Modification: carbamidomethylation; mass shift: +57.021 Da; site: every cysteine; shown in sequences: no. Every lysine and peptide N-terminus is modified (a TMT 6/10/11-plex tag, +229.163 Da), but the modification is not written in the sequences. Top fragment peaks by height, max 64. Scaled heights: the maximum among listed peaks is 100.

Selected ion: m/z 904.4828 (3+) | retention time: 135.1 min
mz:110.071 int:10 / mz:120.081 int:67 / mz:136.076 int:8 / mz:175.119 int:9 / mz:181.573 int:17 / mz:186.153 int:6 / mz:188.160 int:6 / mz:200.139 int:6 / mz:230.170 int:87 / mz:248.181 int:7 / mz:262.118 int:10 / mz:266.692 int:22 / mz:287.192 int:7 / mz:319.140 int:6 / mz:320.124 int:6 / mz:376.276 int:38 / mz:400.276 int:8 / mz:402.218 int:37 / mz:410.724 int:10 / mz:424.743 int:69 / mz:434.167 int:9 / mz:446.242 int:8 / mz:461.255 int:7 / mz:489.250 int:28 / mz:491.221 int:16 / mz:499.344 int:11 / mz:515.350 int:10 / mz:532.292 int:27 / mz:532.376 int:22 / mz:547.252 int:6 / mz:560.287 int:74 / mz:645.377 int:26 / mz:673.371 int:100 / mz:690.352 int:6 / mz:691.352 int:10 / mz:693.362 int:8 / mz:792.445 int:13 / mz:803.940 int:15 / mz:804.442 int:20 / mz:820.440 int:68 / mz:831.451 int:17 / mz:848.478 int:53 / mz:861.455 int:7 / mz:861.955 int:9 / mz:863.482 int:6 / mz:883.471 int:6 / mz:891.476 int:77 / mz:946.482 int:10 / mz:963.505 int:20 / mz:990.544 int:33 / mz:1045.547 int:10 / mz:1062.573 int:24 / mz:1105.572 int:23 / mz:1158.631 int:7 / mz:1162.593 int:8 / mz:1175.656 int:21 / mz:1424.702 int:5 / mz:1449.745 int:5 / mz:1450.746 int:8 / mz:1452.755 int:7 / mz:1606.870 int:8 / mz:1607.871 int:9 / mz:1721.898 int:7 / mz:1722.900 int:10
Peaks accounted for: imm. F at 120.081, cleaved tag at 230.170, int(FN) at 262.118, y2++ at 266.692, b1 at 287.192, int(GFN) at 319.140, int(N[Deamidated]GF) at 320.124, y1 at 376.276, b2 at 402.218, y6++ at 424.743, int(N[Deamidated]GFN) at 434.167, a3 at 461.255, b3 at 489.250, y2-NH3 at 515.350, a4 at 532.292, y2 at 532.376, b4 at 560.287, a5 at 645.377, b5 at 673.371, a6 at 792.445, y13++ at 803.940, y13++ M+1 at 804.442, b6 at 820.440, y6-NH3 at 831.451, y6 at 848.478, y14++ at 861.455, y14++ M+1 at 861.955, a7 at 863.482, b7 at 891.476, y7-NH3 at 946.482, y7 at 963.505, b8 at 990.544, y8-NH3 at 1045.547, y8 at 1062.573, b9 at 1105.572, y9-NH3 at 1158.631, b10 at 1162.593, y9 at 1175.656, y13 at 1606.870, y13 M+1 at 1607.871, y14 at 1721.898, y14 M+1 at 1722.900
Rank 1: GDSALFAVN[Deamidated]GFNILVDGGSDRK
Probability correct: 99%
Theoretical neutral mass: 2710.4332 Da | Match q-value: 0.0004 | Species: Mus musculus | Observed mass: 2710.427 Da | Order not shown by the fragments: F11-I13, G17-D20

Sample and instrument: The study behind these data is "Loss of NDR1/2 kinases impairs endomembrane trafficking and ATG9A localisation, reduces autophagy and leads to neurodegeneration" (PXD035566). Organism: Mus musculus. Sample details: strain: C57BL/6J background; material: hippocampus; time: postnatal day 20; extract: total proteome (phospho-enrichment flow-through), high-pH reversed-phase fraction; tmt mix: 5 control and 5 Ndr1/2 double knockout hippocampi; fraction: high-pH fraction 4. Cleavage enzyme: trypsin. Spectra were recorded on Orbitrap Eclipse using HCD fragmentation.